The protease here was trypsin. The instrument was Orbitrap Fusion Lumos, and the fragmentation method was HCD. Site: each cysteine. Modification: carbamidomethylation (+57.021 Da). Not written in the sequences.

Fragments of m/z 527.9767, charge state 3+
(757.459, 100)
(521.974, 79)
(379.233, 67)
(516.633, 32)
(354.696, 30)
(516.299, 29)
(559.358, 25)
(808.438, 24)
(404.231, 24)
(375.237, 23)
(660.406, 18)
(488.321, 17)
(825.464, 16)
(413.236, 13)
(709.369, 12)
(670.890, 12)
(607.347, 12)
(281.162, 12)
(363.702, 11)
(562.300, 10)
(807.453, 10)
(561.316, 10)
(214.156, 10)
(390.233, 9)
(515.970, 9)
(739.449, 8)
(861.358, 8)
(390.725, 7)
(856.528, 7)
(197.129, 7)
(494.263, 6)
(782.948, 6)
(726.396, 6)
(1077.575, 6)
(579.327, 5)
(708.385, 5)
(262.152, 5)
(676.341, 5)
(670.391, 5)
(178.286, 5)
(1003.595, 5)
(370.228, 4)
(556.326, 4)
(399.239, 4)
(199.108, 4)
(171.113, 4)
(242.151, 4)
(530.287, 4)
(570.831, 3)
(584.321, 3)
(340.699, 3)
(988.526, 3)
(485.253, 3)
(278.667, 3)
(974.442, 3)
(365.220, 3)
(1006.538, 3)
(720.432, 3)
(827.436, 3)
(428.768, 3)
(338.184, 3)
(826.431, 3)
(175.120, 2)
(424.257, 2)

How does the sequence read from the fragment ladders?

Precursor m/z 527.9767, charge 3+, neutral mass 1580.908 Da.

We read the y series from the C-terminus, starting from water plus a proton (19.018):
y1 175.120: +156.102 = R
y2 262.152: +87.032 = S
y3 375.237: +113.085 = L/I
y4 488.321: +113.084 = L/I
y5 559.358: +71.037 = A
y6 660.406: +101.048 = T
y7 757.459: +97.053 = P
y8 856.528: +99.069 = V
y9 1003.595: +147.067 = F
Last y ion to whole peptide (MH+): 578.32 = a gap, not read here

For the b series, read from the N-terminus and start from a proton (1.007):
b2 242.151: +241.144 = possibly L/I + Q (order not shown)
b ion 579.327: +337.176 = a gap, not read here
b ion 726.396: +147.069 = F
b ion 825.464: +99.068 = V

These singly charged ions give only part of the sequence: [gap 241.144][gap 337.176]FVPTALLSR. Read L as L or I.

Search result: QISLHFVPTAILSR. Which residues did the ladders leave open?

241.144 = QI (calculated 241.143)
337.176 = SLH (calculated 337.175)
Its calculated mass is 1580.904 Da, and the precursor gives 1580.908.

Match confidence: 99%
Annotation:
m/z 171.113: int. PT-CO
m/z 175.120: y(1)
m/z 197.129: int. VP
m/z 199.108: int. PT
m/z 214.156: a(2)
m/z 242.151: b(2)
m/z 262.152: y(2)
m/z 281.162: b(5)-H2O^2
m/z 338.184: int. SLH
m/z 354.696: b(6)-H2O^2
m/z 363.702: b(6)^2
m/z 370.228: y(7)-H2O^2
m/z 375.237: y(3)
m/z 379.233: y(7)^2
m/z 404.231: b(7)-H2O^2
m/z 413.236: b(7)^2
m/z 424.257: b(4)-H2O
m/z 428.768: y(8)^2
m/z 485.253: int. SLHF
m/z 488.321: y(4)
m/z 521.974: parent-H2O^3
m/z 559.358: y(5)
m/z 561.316: b(5)-H2O
m/z 562.300: b(5)-NH3
m/z 570.831: y(10)^2
m/z 579.327: b(5)
m/z 660.406: y(6)
m/z 670.890: y(12)^2
m/z 708.385: b(6)-H2O
m/z 709.369: b(6)-NH3
m/z 726.396: b(6)
m/z 739.449: y(7)-H2O
m/z 757.459: y(7)
m/z 807.453: b(7)-H2O
m/z 808.438: b(7)-NH3
m/z 825.464: b(7)
m/z 856.528: y(8)
m/z 1003.595: y(9)
m/z 1006.538: b(9)-NH3
m/z 1077.575: b(10)-NH3